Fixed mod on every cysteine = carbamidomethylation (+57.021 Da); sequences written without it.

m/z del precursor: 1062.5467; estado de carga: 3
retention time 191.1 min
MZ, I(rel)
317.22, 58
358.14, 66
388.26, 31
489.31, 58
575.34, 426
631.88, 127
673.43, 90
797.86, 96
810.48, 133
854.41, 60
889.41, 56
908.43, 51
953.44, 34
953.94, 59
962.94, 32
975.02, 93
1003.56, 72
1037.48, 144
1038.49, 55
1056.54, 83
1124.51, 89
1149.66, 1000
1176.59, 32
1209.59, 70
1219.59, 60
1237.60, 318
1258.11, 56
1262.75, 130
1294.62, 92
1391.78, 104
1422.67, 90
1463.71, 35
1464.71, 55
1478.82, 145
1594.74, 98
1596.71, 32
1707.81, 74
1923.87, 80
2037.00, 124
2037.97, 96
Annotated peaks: 317.22 is y3 +GLK | 388.26 is y4 +A | 489.31 is y5 +T | 673.43 is y7 +AL | 810.48 is y8 +H | 1149.66 is y11 +PEL | 575.34 is y11++ | 1262.75 is y12 +L | 631.88 is y12++ | 1391.78 is y13 +E | 1478.82 is y14 +S | 975.02 is y19++ | 908.43 is b7 | 1037.48 is b8 +E | 1124.51 is b9 +S | 1237.60 is b10 +I | 1294.62 is b11 +G | 1422.67 is b12 +Q | 1594.74 is b14 +GD | 797.86 is b14++ | 1707.81 is b15 +L | 854.41 is b15++ | 1923.87 is b17 +SE | 1463.71 is b27++ | 1219.59 is b10-H2O | 889.41 is b16-NH3++ | 953.44 is b17-H2O++ | 953.94 is b17-NH3++ | 1209.59 is a10 | 1056.54 is p-H2O+++ | 358.14 is internal GQGD
Putative peptide: ETYMRINESIGQGDLSELPELHALTAGLK (0.99)
Molecular formula: C138H225N37O47S
Error: +3.4 ppm
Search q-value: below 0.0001

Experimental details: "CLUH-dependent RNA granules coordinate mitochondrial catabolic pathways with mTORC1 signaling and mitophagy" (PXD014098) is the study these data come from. Organism(s): Mus musculus. The sample: material: primary hepatocytes; genotype: liver-specific Cluh knockout. The proteins underwent trypsin digestion. The spectra come from Q Exactive, and fragmentation was by HCD.